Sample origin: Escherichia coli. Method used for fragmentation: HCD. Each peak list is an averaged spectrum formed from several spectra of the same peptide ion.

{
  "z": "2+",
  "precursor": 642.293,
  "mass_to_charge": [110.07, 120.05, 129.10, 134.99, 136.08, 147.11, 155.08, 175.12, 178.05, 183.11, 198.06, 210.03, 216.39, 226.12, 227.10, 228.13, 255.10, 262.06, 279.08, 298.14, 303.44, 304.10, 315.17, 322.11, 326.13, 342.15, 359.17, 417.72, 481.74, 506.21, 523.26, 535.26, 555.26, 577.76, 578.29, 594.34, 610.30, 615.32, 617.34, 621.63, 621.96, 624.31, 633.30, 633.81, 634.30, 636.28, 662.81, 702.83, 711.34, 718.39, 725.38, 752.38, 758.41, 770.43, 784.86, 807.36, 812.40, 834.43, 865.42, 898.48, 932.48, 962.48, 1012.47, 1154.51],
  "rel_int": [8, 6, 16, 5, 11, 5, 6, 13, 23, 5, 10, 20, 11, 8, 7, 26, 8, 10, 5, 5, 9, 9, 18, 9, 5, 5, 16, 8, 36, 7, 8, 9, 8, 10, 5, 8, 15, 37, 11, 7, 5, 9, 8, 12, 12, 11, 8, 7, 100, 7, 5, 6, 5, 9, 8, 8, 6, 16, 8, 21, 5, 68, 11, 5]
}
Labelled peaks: 175.12 is y1 +R, 617.34 is y5, 718.39 is y6 +T, 865.42 is y7 +M[+15.9949], 962.48 is y8 +P, 481.74 is y8 2+, 555.26 is y9 2+ +M[+15.9949], 322.11 is b3 +SSM[+15.9949], 898.48 is y8-CH4SO, 523.26 is y9-CH4SO 2+, 304.10 is b3-H2O, 610.30 is precursor-CH4SO 2+
Top hit: SSM[+15.9949]PM[+15.9949]TPMTLR (prob. 99%)
Matched intensity: 26% | Bond coverage: 6 of 10 | Order not shown by the fragments: P7-L10